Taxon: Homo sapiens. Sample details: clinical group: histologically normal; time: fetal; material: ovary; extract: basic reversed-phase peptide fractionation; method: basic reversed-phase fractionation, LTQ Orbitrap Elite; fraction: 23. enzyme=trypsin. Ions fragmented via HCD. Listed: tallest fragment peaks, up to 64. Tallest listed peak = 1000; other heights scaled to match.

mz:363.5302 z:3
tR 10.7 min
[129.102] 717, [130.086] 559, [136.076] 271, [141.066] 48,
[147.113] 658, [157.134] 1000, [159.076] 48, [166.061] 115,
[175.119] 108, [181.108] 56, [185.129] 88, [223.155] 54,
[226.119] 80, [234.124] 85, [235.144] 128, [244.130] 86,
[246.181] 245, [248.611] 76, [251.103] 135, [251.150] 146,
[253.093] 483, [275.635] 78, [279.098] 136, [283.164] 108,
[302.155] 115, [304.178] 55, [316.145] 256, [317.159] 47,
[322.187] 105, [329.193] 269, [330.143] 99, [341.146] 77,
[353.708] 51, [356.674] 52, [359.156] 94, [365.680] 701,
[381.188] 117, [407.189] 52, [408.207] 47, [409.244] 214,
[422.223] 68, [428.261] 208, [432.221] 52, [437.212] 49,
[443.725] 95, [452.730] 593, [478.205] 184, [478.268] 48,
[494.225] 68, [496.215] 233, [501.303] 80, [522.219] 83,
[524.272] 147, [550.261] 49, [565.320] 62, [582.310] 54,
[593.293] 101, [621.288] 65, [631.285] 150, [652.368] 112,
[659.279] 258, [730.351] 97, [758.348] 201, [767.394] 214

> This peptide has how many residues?
It has 9 residues.

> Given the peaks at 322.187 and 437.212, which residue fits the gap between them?
Subtraction gives 115.025, which matches the residue mass of aspartate (D) (115.027).

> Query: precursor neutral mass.
1087.569 Da [(m/z − 1.00728) × 3].

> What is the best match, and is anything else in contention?
* AIHDKDYVK: very high

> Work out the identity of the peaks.
* 147.113 = y1+ +K
* 246.181 = y2+ +V
* 409.244 = y3+ +Y
* 524.272 = y4+ +D
* 652.368 = y5+ +K
* 767.394 = y6+ +D
* 452.730 = y7++ +H
* 302.155 = y7+++
* 185.129 = b2+ +AI
* 322.187 = b3+ +H
* 437.212 = b4+ +D
* 129.102 = y1-H2O+
* 130.086 = y1-NH3+
* 443.725 = y7-H2O++
* 304.178 = b3-H2O+
* 157.134 = a2+
* 223.155 = int. IH-CO
* 244.130 = int. DK
* 251.103 = int. DY-CO
* 251.150 = int. IH
* 253.093 = int. HD
* 279.098 = int. DY
* 359.156 = int. DKD
* 381.188 = int. HDK
* 496.215 = int. HDKD
* 522.219 = int. DKDY
* 136.076 = imm(Y)